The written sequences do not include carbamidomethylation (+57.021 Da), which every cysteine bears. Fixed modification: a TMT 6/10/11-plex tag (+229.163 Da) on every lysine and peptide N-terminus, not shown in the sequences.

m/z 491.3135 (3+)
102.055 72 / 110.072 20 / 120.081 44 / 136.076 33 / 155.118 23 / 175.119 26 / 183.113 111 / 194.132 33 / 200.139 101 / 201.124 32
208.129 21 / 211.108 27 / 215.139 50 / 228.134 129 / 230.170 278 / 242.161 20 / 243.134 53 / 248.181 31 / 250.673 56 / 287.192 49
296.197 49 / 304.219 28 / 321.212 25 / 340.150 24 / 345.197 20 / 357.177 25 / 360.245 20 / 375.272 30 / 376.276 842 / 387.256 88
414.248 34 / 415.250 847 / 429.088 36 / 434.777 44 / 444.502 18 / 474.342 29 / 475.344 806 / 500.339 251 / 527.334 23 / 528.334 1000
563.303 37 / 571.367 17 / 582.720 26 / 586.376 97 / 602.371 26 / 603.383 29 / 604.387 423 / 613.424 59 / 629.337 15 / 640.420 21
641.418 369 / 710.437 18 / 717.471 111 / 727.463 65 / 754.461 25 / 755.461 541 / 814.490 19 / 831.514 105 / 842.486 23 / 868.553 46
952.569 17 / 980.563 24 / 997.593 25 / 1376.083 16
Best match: GQILNLEVK
Probability correct: 0.99
Elemental formula: C61[13C]8H120N14[15N]2O18 | Calculated mass: 1470.9176 Da | Bonds covered: 8 of 8 | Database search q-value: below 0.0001 | Neutral mass: 1470.919 Da
Ion assignments:
376.28: y1
475.34: y2
604.39: y3
717.47: y4
831.51: y5
287.19: b1
415.25: b2
528.33: b3
641.42: b4
755.46: b5
868.55: b6
997.59: b7
586.38: y3-H2O
814.49: y5-NH3
980.56: b7-NH3
387.26: a2
500.34: a3
613.42: a4
727.46: a5
200.14: internal LN-CO
215.14: internal LE-CO
228.13: internal LN
243.13: internal LE
357.18: internal NLE
102.06: imm(E)
230.17: whole tag

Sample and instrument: The biological material was derived from Rattus norvegicus. Experimental condition: strain: INS-1E; material: cell lysate; medium: Krebs-Ringer bicarbonate HEPES buffer; multiplexed conditions: high glucose 16.7 mM and low glucose 2.5 mM at 5, 30 and 60 min. Proteins were digested with trypsin. The instrument was LTQ Orbitrap Elite.